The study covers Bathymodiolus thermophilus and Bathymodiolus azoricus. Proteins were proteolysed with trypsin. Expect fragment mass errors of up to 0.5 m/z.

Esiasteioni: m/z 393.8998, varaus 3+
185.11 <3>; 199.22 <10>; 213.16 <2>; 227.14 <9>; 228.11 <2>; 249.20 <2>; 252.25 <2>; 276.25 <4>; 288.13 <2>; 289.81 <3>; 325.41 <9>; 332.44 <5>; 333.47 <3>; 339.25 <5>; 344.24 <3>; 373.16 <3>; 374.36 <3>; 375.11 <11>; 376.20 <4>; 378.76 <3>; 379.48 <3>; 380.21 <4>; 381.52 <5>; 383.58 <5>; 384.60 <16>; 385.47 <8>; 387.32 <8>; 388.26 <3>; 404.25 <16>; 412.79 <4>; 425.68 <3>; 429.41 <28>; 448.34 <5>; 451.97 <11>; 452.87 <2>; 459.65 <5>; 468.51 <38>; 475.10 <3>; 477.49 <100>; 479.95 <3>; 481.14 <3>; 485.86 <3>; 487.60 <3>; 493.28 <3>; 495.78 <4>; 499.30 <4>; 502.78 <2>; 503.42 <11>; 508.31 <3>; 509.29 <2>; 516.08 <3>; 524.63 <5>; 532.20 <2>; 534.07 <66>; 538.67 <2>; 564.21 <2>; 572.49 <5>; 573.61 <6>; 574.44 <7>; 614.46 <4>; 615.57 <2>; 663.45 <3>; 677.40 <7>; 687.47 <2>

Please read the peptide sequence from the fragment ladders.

A precursor at m/z 393.8998 with charge 3+ means a neutral mass of 1178.678 Da.

From a start of water plus a proton (19.018), the y ions read from the C-terminal end:
y2 276.25: +257.23 = a mass that would fit A + W, or E + K/Q, or R + T
y3 404.25: +128.00 = K/Q
y5 574.44: +170.19 = a mass that would fit A + V, or G + L/I
y6 687.47: +113.03 = L/I
Mass difference, last y ion to MH+: 492.21 = unidentified residues

Here is the b series, read from the N-terminus and starting from a proton (1.007):
b2 227.14: +226.13 = a mass that would fit E + P, or L/I + L/I
b4 493.28: +266.14 = a mass that would fit C + Y, or E + H
b6 677.40: +184.12 = a mass that would fit A + L/I, or P + S

From b 677.40, y 574.44 and the neutral mass: 71.15 = A
From b 677.40, y 404.25 and the neutral mass: 99.04 = V

These singly charged ions give only part of the sequence: (226.13 Da)(266.14 Da)LAV(K/Q)(257.23 Da). I and L are not distinguished.

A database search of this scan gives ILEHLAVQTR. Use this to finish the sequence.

IL weighs 226.168, for the gap of 226.13.
EH weighs 266.102, for the gap of 266.14.
TR weighs 257.149, for the gap of 257.23.
The peptide's calculated mass is 1178.677 Da.

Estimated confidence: very high
Fragment ions: a2 at 199.22; b2 at 227.14; y2 at 276.25; y3 at 404.25; y8-H2O++ at 468.51; y8++ at 477.49; b4 at 493.28; y4 or b9++ at 503.42; y9++ at 534.07; y5 at 574.44; b6 at 677.40; y6 at 687.47